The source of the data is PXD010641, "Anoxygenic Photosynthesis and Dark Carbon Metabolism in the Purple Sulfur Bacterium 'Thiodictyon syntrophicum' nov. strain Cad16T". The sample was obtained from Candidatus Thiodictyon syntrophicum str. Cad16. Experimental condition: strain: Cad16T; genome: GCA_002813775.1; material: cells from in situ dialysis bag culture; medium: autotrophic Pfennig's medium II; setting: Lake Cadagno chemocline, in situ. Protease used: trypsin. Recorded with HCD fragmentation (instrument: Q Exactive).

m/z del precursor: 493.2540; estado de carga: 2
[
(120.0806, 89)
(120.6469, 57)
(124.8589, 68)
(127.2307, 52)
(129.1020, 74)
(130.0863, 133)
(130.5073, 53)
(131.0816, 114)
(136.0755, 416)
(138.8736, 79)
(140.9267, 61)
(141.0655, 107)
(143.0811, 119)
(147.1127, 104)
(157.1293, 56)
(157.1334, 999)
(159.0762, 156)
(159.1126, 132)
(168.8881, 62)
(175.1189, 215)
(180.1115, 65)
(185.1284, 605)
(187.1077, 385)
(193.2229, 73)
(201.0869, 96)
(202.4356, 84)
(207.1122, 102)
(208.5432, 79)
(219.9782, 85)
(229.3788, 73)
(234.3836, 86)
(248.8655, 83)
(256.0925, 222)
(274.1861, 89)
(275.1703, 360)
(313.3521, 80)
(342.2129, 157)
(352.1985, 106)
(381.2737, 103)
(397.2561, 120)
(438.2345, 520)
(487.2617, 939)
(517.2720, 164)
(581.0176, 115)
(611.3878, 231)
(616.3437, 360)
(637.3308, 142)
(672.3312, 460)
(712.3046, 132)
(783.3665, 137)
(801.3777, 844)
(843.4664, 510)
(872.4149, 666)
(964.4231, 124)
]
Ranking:
#1 LAEAYYGAK | 99%
Mass error: +1.8 ppm | Cleavages seen: 6 of 8 | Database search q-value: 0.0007 | Protein match: FimV N-terminal domain-containing protein (THSYN_10805, A0A2K8U773) | Species: Candidatus Thiodictyon
Labelled peaks: y1 at 147.1127, y3 at 275.1703, y4 at 438.2345, y6 at 672.3312, y7 at 801.3777, y8 at 872.4149, b2 at 185.1284, y1-18 at 129.1020, y1-17 at 130.0863, y7-18 at 783.3665, a2 at 157.1334, int. AE at 201.0869, immonium Y at 136.0755